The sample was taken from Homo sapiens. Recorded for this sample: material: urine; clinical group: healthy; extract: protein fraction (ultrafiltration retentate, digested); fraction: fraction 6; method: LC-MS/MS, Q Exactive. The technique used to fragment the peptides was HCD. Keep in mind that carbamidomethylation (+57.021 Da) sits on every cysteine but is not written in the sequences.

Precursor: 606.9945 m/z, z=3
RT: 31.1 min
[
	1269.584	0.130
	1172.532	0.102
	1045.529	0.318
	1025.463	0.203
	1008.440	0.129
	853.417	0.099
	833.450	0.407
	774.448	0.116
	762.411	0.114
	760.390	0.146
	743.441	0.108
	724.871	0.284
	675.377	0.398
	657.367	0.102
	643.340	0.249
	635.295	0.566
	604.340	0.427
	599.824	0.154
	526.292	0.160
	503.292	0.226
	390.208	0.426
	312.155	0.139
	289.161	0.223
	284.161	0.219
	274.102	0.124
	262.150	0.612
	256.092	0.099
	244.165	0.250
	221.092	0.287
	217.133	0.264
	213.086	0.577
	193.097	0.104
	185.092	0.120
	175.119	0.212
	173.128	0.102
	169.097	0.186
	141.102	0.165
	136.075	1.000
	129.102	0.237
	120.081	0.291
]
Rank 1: KGSVYIGGAPDVATLTGGR [very high]
PTMs: none
Elemental formula: C79H131N23O26
Monoisotopic mass: 1817.9636 Da
Precursor mass error: -1.0 ppm
Explained intensity: 50%
Source protein: Basement membrane-specific heparan sulfate proteoglycan core protein (HSPG2, P98160)
Protein's organism: Homo sapiens
Measured neutral mass: 1817.962 Da
Assigned peaks: 136.075 = imm(Y) | 169.097 = b2-NH3 | 175.119 = y1 | 185.092 = PD-CO internal | 213.086 = PD internal | 289.161 = y3 | 312.155 = PDV internal | 390.208 = y4 | 503.292 = y5 | 604.340 = y6 | 657.367 = y7-H2O | 675.377 = y7 | 762.411 = b8 | 774.448 = y8 | 833.450 = b9 | 1045.529 = b11
Another precursor seems to contribute: YGESLPFGDNSFKDSR/3 at m/z 606.95, with 221.092 = b2 | 262.150 = y2 | 853.417 = y7 | 1025.463 = y9 | 1172.532 = y10 | 1269.584 = y11